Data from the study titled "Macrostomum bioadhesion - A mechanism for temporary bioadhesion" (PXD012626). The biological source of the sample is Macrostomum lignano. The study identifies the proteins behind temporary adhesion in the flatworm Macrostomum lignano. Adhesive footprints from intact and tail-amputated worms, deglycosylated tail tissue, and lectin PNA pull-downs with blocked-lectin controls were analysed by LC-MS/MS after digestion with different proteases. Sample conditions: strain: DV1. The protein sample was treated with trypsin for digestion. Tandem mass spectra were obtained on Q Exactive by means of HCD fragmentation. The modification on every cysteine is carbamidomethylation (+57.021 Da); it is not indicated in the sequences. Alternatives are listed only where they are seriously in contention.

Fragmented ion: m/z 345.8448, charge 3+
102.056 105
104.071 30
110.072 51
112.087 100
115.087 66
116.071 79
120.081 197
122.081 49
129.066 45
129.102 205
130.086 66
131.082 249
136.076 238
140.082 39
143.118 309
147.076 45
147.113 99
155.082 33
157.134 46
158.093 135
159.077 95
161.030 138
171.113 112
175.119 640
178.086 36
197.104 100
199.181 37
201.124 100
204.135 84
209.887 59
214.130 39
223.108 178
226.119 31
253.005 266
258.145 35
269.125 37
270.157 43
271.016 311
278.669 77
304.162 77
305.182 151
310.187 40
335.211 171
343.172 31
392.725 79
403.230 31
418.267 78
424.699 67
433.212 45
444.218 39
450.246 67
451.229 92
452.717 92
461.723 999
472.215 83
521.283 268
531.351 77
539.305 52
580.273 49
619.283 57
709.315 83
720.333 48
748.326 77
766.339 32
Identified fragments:
175.119 y1 +R
304.162 y2 +E
451.229 y3 +F
226.119 y3++
580.273 y4 +E
709.315 y5 +E
433.212 y6++ +R
461.723 y7++ +G
171.113 b2 +LG
158.093 y1-NH3
424.699 y6-NH3++
452.717 y7-H2O++
310.187 b3-NH3
143.118 a2
343.172 int(GRE)
472.215 int(GREE)
102.056 Imm-E
112.087 Imm-R-NH3
120.081 Imm-F
Best match: LGREEFER
Confidence: near certain, 99%
Runners-up: none in contention
Modifications: none
Explained intensity: 44%
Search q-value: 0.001
Neutral mass: 1034.513 Da
Order not fixed by the main ion series: none